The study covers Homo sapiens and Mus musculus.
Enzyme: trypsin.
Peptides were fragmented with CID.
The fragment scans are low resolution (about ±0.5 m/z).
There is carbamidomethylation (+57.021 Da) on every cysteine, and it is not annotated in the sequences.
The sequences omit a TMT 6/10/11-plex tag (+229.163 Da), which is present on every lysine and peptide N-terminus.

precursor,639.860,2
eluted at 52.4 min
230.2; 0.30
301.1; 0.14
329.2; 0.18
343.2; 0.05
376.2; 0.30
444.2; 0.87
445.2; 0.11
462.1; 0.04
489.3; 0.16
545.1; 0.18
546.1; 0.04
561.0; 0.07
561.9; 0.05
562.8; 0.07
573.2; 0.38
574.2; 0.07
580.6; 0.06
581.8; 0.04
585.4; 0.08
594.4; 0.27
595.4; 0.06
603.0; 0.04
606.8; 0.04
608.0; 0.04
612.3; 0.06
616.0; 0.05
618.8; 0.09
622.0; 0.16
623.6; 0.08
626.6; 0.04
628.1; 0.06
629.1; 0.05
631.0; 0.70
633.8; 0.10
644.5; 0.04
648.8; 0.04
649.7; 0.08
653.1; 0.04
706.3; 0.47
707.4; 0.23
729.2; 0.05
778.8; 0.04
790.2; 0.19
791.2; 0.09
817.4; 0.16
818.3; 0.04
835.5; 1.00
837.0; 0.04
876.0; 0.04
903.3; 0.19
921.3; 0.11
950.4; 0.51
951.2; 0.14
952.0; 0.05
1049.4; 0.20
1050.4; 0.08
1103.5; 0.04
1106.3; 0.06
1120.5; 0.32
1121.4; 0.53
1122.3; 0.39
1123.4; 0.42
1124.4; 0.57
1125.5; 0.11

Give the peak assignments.
301.1	a1
329.2	b1
376.2	y1
444.2	b2
445.2	b2 isotope
489.3	y2
573.2	b3
574.2	b3 isotope
612.3	b4-H2O
631.0	precursor-H2O++
706.3	y4
707.4	y4 isotope
790.2	b5
791.2	b5 isotope
817.4	y5-H2O
835.5	y5
903.3	b6
950.4	y6
951.2	y6 isotope

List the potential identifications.
VDEGCLK (firm, 99%)

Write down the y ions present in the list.
y1, y2, y4, y5 and y6.

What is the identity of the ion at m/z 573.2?
m/z 573.2 is identified as b3, representing the first 3 residues (VDE), charge 1+.